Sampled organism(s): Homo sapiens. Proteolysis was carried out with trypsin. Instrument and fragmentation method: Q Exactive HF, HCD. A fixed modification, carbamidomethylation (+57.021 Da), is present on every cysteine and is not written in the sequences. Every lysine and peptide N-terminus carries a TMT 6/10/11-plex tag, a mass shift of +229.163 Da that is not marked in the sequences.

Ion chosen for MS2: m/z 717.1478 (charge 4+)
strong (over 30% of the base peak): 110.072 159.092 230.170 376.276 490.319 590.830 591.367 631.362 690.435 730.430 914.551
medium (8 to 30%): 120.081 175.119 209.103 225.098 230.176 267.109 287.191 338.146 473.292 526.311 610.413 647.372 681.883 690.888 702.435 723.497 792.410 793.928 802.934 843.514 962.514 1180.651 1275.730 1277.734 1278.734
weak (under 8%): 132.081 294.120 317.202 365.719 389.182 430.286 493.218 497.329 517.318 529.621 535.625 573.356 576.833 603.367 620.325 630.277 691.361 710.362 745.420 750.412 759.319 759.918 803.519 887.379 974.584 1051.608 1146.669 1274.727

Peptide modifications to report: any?
Negative.

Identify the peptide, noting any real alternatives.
{"SLSNVIAHEISHSWTGNLVTNK": 0.99}

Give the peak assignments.
376.276 → y1
490.319 → y2
591.367 → y3
690.435 → y4
803.519 → y5
974.584 → y7
317.202 → b1
430.286 → b2
517.318 → b3
631.362 → b4
730.430 → b5
843.514 → b6
914.551 → b7
1051.608 → b8
526.311 → b8^2
1180.651 → b9
590.830 → b9^2
647.372 → b10^2
690.888 → b11^2
802.934 → b13^2
535.625 → b13^3
473.292 → y2-NH3
573.356 → y3-H2O
1275.730 → b10-H2O
681.883 → b11-H2O^2
750.412 → b12-H2O^2
793.928 → b13-H2O^2
603.367 → a4
702.435 → a5
209.103 → internal AH
225.098 → internal SH
267.109 → internal HE
338.146 → internal AHE
110.072 → immonium H
159.092 → immonium W
230.170 → cleaved tag

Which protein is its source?
Leukotriene A-4 hydrolase (LTA4H, P09960), residues 289 to 310.